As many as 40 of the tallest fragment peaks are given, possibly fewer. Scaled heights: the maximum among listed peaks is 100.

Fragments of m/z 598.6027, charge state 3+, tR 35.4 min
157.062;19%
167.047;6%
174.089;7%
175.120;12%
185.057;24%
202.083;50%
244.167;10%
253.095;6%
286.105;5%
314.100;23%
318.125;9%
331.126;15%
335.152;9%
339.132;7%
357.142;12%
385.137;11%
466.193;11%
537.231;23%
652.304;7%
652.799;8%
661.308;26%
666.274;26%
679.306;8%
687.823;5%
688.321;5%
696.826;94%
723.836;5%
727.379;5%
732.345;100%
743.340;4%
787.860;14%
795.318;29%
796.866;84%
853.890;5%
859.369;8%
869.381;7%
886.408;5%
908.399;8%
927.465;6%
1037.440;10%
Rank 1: SNEAAQREIEEAMC[+57.0215]R (99%)
PTMs: carbamidomethylation on C14 | Calculated monoisotopic mass: 1792.7832 Da | Precursor error: +1.7 ppm | Share of listed intensity explained: 87% | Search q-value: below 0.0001 | Species: Trichoplusia ni | Precursor neutral mass: 1792.786 Da | Order not shown by the fragments: Q6-R7
Explained peaks: {"a2": 174.089, "y1": 175.120, "b2-NH3": 185.057, "b2": 202.083, "b3-NH3": 314.100, "y2-NH3": 318.125, "b3": 331.126, "y2": 335.152, "b4-NH3": 385.137, "y3": 466.193, "y4": 537.231, "y10-H2O^2+": 652.304, "y10-NH3^2+": 652.799, "y10^2+": 661.308, "y5": 666.274, "y11-H2O^2+": 687.823, "y11-H2O^2+ isotope": 688.321, "y11^2+": 696.826, "y12-NH3^2+": 723.836, "y12^2+": 732.345, "y13-H2O^2+": 787.860, "y6": 795.318, "y13^2+": 796.866, "y14^2+": 853.890, "b8-NH3": 869.381, "b8": 886.408, "y7": 908.399, "y8": 1037.440}

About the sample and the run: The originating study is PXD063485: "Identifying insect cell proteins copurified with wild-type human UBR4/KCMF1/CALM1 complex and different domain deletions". Sample species: Trichoplusia ni. The sample: strain: High Five cells; material: purified recombinant human UBR4/KCMF1/CALM1 complex with copurified insect proteins; extract: HisTrap affinity and size-exclusion purification. Enzyme used for proteolysis: trypsin. The measurements used Orbitrap Exploris 480 as the mass spectrometer and HCD for fragmentation.